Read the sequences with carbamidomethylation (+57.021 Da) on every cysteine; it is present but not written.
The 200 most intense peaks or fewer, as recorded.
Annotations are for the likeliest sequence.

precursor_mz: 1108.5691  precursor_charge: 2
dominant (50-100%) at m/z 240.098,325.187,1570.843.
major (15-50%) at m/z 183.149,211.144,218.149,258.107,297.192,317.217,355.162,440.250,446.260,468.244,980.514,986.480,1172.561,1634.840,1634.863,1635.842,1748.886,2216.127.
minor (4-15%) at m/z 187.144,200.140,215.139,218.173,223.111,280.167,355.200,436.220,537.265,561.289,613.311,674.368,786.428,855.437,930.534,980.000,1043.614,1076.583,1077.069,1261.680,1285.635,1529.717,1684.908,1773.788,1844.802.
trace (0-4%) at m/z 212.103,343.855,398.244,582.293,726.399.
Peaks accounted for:
- 218.149: y2
- 317.217: y3
- 446.260: y4
- 561.289: y5
- 674.368: y6
- 930.534: y8
- 1043.614: y9
- 1261.680: y11
- 1634.840: y14
- 1748.886: y15
- 980.000: y17^2
- 258.107: b2
- 355.162: b3
- 468.244: b4
- 582.293: b5
- 200.140: y2-H2O
- 1570.843: y14-CH4SO
- 240.098: b2-H2O
- 440.250: a4
- 2216.127: precursor
- 325.187: int(PIN)
- 1635.842: y14 iso1
Candidate: [Acetyl]-SQPINPFEM[Oxidation]ALKQLDEVAK, probability 0.99
PTMs: acetylation on the N-terminus and oxidation on M9; Monoisotopic mass: 2215.1195 Da; Precursor error: +1.9 ppm; Matched intensity: 62%; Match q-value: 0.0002; Species: Nitrososphaera viennensis; Residues the ladder does not order: S1-Q2, P6-E8, M9-A10, K12-Q13, A18-K19

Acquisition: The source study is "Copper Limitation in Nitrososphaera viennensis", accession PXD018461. The sample was taken from Nitrososphaera viennensis EN76. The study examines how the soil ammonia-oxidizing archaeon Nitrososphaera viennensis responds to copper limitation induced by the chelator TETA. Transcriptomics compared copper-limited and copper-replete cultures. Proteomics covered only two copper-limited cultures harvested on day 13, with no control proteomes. Sample conditions: strain: EN76; material: cells; treatment: copper limitation (TETA chelator); time: 13 days; extract: TRIzol protein extract. Protease for the digest: trypsin. The data come from Q Exactive Plus. Charge deconvolution was applied to those fragments whose charge was readable.